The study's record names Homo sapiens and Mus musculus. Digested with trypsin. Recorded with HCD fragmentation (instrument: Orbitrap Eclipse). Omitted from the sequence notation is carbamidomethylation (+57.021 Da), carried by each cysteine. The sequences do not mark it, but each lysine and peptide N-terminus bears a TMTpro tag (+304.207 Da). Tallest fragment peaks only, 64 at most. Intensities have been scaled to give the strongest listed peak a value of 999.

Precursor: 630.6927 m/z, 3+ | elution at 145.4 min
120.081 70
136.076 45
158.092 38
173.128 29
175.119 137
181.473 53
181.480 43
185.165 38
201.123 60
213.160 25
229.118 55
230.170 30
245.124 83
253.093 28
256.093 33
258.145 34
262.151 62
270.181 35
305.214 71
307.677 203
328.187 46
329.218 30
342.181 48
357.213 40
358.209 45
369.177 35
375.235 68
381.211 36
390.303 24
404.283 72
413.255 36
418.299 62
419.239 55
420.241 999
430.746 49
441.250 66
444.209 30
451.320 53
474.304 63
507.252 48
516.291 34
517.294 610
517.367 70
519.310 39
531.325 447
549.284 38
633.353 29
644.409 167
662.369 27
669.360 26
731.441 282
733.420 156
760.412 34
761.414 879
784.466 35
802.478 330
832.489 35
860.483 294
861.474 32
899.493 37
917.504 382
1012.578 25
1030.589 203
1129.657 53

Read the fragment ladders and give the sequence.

The precursor sits at m/z 630.6927 with charge 3+, so the neutral mass is 1889.056 Da.

Stepping through the y ions from the C-terminus, beginning from water plus a proton (19.018):
y1 175.119: +156.101 = R
y2 262.151: +87.032 = S
y3 375.235: +113.084 = L/I
y4 474.304: +99.069 = V
y5 531.325: +57.021 = G
y6 644.409: +113.084 = L/I
y7 731.441: +87.032 = S
y8 802.478: +71.037 = A
y9 917.504: +115.026 = D
y10 1030.589: +113.085 = L/I
y11 1129.657: +99.068 = V
From the final y ion to the whole peptide (MH+): 760.41 = residues not identified by this step

Take a proton (1.007) as the start and read the b series from the N-terminus:
b1 420.241: +419.234 = D with the terminal +304.21
b2 517.294: +97.053 = P
b4 761.414: +244.120 = a mass that would fit F + P, or L/I + M
b5 860.483: +99.069 = V

What the steps support is DP{244.120}VLDASLGVLSR; they leave the rest open. Mass does not tell L from I, so L stands for either.

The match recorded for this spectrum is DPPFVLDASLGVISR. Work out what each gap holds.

244.120 Da is PF, whose residues add up to 244.121.
The whole peptide comes to 1889.058 Da, against 1889.056 measured.

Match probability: 99%
Fragment assignments: 120.081 (F immonium) | 158.092 (y1-NH3) | 173.128 (int. SL-CO) | 175.119 (y1) | 185.165 (int. VL-CO) | 201.123 (int. SL) | 213.160 (int. VL) | 229.118 (int. LD) | 245.124 (y2-NH3) | 258.145 (int. SLG) | 262.151 (y2) | 270.181 (int. LGV) | 305.214 (cleaved tag) | 328.187 (int. VLD) | 342.181 (int. PPF) | 357.213 (int. SLGV) | 358.209 (y3-NH3) | 375.235 (y3) | 420.241 (b1) | 441.250 (int. PPFV) | 474.304 (y4) | 517.294 (b2) | 531.325 (y5) | 644.409 (y6) | 669.360 (int. PPFVLD) | 731.441 (y7) | 733.420 (a4) | 761.414 (b4) | 784.466 (y8-H2O) | 802.478 (y8) | 832.489 (a5) | 860.483 (b5) | 899.493 (y9-H2O) | 917.504 (y9) | 1012.578 (y10-H2O) | 1030.589 (y10) | 1129.657 (y11)